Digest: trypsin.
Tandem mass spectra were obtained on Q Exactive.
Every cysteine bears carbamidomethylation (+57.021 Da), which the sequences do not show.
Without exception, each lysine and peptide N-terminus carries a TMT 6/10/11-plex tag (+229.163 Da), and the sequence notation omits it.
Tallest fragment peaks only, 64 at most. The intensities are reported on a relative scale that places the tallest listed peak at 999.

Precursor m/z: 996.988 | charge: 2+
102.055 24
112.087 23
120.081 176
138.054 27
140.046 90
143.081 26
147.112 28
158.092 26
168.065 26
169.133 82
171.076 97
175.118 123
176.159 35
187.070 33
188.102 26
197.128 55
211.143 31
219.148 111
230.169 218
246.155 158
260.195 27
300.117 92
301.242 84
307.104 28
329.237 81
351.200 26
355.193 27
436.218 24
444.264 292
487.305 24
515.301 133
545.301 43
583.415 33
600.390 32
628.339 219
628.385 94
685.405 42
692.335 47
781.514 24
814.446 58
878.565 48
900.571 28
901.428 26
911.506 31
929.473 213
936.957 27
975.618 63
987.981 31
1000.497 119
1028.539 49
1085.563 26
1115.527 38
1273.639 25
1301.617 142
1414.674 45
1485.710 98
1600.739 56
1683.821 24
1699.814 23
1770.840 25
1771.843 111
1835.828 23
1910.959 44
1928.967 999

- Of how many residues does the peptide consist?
  Length: 17 residues.

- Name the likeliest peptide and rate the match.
  VDALGEDVGTDM(ox)GIEAR 0.99

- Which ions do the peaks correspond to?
  102.055: immonium E, 112.087: immonium R-NH3, 158.092: y1-NH3, 175.118: y1, 230.169: tag ion, 246.155: y2, 301.242: a1, 329.237: b1, 444.264: b2, 487.305: a3, 515.301: b3, 545.301: y5, 600.390: a4, 628.339: y6-CH4SO, 628.385: b4, 685.405: b5, 692.335: y6, 814.446: b6, 901.428: y9-CH4SO, 929.473: b7, 987.981: precursor-H2O^2, 1000.497: y10-CH4SO, 1028.539: b8, 1085.563: b9, 1115.527: y11-CH4SO, 1414.674: y14-CH4SO, 1485.710: y15-CH4SO, 1600.739: y16-CH4SO, 1683.821: b15-CH4SO

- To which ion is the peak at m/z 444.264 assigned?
  m/z 444.264: b2, the first 2 residues (VD), charge 1+.

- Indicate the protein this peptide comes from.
  Nucleolar protein 58 (NEMVEDRAFT_v1g238448, A7RI45), residues 373 to 389.